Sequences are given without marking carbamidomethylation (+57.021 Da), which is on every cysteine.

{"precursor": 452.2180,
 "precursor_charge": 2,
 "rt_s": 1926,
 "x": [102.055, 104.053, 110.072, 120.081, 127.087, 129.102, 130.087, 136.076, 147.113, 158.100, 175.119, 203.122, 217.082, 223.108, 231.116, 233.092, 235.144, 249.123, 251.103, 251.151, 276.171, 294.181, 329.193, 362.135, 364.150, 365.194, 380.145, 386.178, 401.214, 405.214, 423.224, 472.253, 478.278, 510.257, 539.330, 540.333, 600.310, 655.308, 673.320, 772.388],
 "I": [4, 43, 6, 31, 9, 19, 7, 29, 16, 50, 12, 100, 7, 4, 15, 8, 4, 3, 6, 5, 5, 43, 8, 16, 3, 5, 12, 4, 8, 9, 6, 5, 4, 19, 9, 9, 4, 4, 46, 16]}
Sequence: MVYSEFK (firm, 99%)
Calculated mass: 902.4208 Da; Matched intensity: 76%; Bonds covered: 6 of 6
Fragment matches: y(1) = 147.113 | y(2) = 294.181 | y(3) = 423.224 | y(4) = 510.257 | y(5) = 673.320 | y(6) = 772.388 | b(2) = 231.116 | y(1)-H2O = 129.102 | y(1)-NH3 = 130.087 | y(2)-H2O = 276.171 | y(3)-H2O = 405.214 | y(5)-H2O = 655.308 | a(2) = 203.122 | internal SE = 217.082 | internal YS-CO = 223.108 | internal YS-H2O = 233.092 | internal YS = 251.103 | internal YSE-H2O = 362.135 | internal SEF = 364.150 | internal YSE = 380.145 | E immonium = 102.055 | M immonium = 104.053 | F immonium = 120.081 | Y immonium = 136.076

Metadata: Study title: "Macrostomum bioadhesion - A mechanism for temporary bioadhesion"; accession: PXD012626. Species of origin: Macrostomum lignano. Conditions of this sample: strain: DV1; material: tail tissue; extract: deglycosylated. The proteins had been digested by trypsin. Recorded with HCD fragmentation (instrument: Q Exactive).